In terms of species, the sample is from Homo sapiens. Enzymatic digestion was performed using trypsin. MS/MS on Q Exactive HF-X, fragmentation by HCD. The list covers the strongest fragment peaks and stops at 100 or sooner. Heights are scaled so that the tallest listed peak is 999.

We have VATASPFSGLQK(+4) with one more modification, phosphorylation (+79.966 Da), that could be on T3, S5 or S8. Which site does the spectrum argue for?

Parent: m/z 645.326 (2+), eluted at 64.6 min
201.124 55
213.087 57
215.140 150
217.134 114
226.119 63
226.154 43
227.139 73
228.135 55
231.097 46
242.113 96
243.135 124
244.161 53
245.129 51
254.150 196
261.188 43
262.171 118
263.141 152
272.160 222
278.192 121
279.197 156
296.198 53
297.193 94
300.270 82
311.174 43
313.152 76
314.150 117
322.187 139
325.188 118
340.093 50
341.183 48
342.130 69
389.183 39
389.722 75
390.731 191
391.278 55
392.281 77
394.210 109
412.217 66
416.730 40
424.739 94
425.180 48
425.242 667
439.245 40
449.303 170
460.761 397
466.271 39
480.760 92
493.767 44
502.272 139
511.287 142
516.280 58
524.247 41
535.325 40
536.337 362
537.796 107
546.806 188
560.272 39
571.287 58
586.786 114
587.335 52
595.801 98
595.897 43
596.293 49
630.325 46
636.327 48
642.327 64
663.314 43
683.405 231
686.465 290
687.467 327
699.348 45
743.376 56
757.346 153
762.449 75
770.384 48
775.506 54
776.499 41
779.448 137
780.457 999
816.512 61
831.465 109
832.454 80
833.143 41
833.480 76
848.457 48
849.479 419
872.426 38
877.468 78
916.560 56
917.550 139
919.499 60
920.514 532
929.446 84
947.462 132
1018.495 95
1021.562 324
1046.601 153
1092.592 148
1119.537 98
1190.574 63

The residue carrying it is S5: VATAS(ph)PFSGLQK(+4). Evidence: b3 at 272.160, y8 at 947.462 and y9 at 1018.495. Fits S5. Does not fit T3. Looking at y5 at 536.337, y6 at 683.405 and y7 at 780.457, the match is with S5, not with S8.

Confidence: confident, 99%
Annotation: [(780.457, "y7"), (425.242, "y8-H3PO4^2+"), (920.514, "y9-H3PO4"), (849.479, "y8-H3PO4"), (460.761, "y9-H3PO4^2+"), (536.337, "y5"), (1021.562, "y10-H3PO4"), (683.405, "y6"), (272.160, "b3"), (254.150, "b3-H2O"), (390.731, "y7^2+"), (546.806, "y11-H3PO4^2+"), (449.303, "y4"), (279.197, "y2"), (1092.592, "y11-H3PO4"), (511.287, "y10-H3PO4^2+"), (947.462, "y8"), (262.171, "y2-NH3"), (325.188, "b4-H2O"), (217.134, "int PF-CO"), (586.786, "y11-H2O^2+"), (1119.537, "y10"), (595.801, "y11^2+"), (1018.495, "y9"), (929.446, "y8-H2O"), (392.281, "y3"), (762.449, "y7-H2O"), (412.217, "b5-H3PO4"), (1190.574, "y11"), (743.376, "b8-H3PO4"), (244.161, "a3"), (245.129, "int PF"), (340.093, "int TAS(ph)"), (636.327, "parent-H2O^2+"), (630.325, "int PFSGLQ"), (261.188, "y2-H2O"), (389.183, "int PFSG"), (560.272, "y10^2+")]